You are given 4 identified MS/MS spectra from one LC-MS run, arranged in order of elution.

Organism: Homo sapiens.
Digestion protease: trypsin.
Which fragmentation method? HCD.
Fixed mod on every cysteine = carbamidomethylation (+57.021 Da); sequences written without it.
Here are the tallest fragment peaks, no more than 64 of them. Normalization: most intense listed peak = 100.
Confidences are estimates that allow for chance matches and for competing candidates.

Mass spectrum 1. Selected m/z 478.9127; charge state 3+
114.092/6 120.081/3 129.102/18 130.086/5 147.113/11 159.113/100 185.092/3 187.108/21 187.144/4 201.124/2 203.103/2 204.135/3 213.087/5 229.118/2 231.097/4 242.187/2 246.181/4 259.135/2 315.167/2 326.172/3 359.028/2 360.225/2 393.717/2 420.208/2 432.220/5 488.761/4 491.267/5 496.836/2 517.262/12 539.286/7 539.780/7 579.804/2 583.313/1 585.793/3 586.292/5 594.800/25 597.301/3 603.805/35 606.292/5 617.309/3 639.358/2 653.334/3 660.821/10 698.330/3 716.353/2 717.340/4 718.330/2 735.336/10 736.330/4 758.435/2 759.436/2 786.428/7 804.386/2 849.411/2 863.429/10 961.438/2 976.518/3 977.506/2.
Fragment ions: 129.102 (y1-H2O), 130.086 (y1-NH3), 147.113 (y1), 201.124 (a2), 229.118 (b2), 246.181 (y2), 360.225 (y3), 432.220 (y7(2+)), 488.761 (y8(2+)), 491.267 (y4), 539.286 (y9(2+)), 594.800 (y10-H2O(2+)), 603.805 (y10(2+)), 606.292 (y5), 653.334 (y11(2+)), 735.336 (y6), 863.429 (y7), 976.518 (y8)
Possible peptides:
1. [+42.0106]-SVETIKEDMNVK: 90%
Precursor error: +6.3 ppm; Matched intensity: 38%; Protein match: Interferon gamma (IFNG, P01579)

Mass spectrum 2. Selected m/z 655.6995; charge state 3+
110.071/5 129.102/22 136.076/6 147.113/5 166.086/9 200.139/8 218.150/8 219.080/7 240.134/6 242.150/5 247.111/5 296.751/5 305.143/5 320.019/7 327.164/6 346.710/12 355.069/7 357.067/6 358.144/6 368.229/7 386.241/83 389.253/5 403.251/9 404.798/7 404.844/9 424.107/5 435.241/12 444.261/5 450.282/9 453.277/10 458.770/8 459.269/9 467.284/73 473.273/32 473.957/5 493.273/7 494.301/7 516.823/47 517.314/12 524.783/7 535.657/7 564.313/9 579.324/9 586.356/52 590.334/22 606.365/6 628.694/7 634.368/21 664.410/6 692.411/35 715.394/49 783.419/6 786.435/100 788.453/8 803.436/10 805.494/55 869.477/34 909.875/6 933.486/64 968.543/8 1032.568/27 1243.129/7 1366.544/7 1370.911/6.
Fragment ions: 110.071 (imm H), 129.102 (y1-H2O), 147.113 (y1), 200.139 (b2), 218.150 (y2), 219.080 (int(M[+15.9949]A)), 240.134 (int(PAA)), 242.150 (int(IQ)), 247.111 (int(VM[+15.9949])), 327.164 (int(SPAA)), 346.710 (b6(2+)), 368.229 (y4-H2O), 386.241 (y4), 403.251 (b7(2+)), 450.282 (b4), 458.770 (b8-NH3(2+)), 459.269 (b8-NH3(2+)+i), 467.284 (b8(2+)), 473.273 (y5), 516.823 (b9(2+)), 579.324 (b5), 586.356 (y6), 590.334 (b10(2+)), 634.368 (prec-CH4SO(3+)), 692.411 (b6), 715.394 (y7), 786.435 (y8), 788.453 (b7-NH3), 805.494 (b7), 869.477 (y9-CH4SO), 933.486 (y9), 968.543 (y10-CH4SO)
Possible peptides:
1. KAIHELIQVM[+15.9949]AELSPAAK: 99%
Precursor error: +0.1 ppm; Matched intensity: 77%; Protein match: Interferon gamma (IFNG, P01579)

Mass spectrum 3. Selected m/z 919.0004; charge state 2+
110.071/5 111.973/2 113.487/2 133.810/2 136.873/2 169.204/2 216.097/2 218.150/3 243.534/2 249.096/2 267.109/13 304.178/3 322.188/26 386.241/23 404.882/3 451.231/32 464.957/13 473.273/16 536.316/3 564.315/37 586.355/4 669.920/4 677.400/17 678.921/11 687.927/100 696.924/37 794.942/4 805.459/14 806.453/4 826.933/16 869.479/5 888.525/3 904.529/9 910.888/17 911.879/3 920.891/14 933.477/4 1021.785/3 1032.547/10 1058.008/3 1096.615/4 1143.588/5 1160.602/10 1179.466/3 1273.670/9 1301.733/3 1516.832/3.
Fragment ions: 110.071 (imm H), 218.150 (y2), 249.096 (int(HE-H2O)), 267.109 (int(HE)), 304.178 (b3-H2O), 322.188 (b3), 386.241 (y4), 451.231 (b4), 473.273 (y5), 536.316 (a5), 564.315 (b5), 586.355 (y6), 677.400 (b6), 794.942 (y15-CH4SO(2+)), 805.459 (b7), 826.933 (y15(2+)), 869.479 (y9-CH4SO), 904.529 (b8), 933.477 (y9), 1032.547 (y10), 1160.602 (y11), 1273.670 (y12)
Possible peptides:
1. AIHELIQVM[+15.9949]AELSPAAK: 99%
Precursor error: +2.6 ppm; Matched intensity: 52%; Protein match: Interferon gamma (IFNG, P01579)

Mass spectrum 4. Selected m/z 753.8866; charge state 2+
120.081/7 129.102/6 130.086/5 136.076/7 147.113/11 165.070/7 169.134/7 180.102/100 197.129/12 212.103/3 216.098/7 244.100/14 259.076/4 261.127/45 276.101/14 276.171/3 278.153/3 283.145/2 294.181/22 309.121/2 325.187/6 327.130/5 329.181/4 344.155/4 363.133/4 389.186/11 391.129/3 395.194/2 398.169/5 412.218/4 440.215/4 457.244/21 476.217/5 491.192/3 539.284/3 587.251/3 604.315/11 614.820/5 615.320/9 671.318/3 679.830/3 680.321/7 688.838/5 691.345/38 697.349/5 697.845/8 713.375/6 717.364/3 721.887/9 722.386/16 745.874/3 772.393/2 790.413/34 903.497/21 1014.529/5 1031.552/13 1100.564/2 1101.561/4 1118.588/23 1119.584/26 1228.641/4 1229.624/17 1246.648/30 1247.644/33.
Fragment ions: 120.081 (imm F), 129.102 (y1-H2O), 130.086 (y1-NH3), 136.076 (imm Y), 147.113 (y1), 197.129 (b2-CH4SO), 216.098 (int(QS)), 261.127 (b2), 276.101 (int(M[+15.9949]Q)), 276.171 (y2-H2O), 294.181 (y2), 325.187 (b3-CH4SO), 329.181 (int(SQI)), 344.155 (int(QSQ)), 363.133 (int(M[+15.9949]QS)), 389.186 (b3), 398.169 (int(SFY)), 412.218 (b4-CH4SO), 440.215 (y3-NH3), 457.244 (y3), 476.217 (b4), 491.192 (int(M[+15.9949]QSQ)), 587.251 (b5-NH3), 604.315 (y4), 614.820 (y10-H2O(2+)), 615.320 (y10-NH3(2+)), 688.838 (y11-NH3(2+)), 691.345 (y5), 697.349 (y11(2+)), 697.845 (y11(2+)+i), 717.364 (b6), 721.887 (prec-CH4SO(2+)), 722.386 (prec-CH4SO(2+)+i), 790.413 (y6), 903.497 (y7), 1014.529 (y8-NH3), 1031.552 (y8), 1101.561 (y9-NH3), 1118.588 (y9), 1119.584 (y9+i), 1228.641 (y10-H2O), 1229.624 (y10-NH3), 1246.648 (y10), 1247.644 (y10+i)
Possible peptides:
1. IM[+15.9949]QSQIVSFYFK: 99%
Precursor error: -0.1 ppm; Matched intensity: 75%; Protein match: Interferon gamma (IFNG, P01579)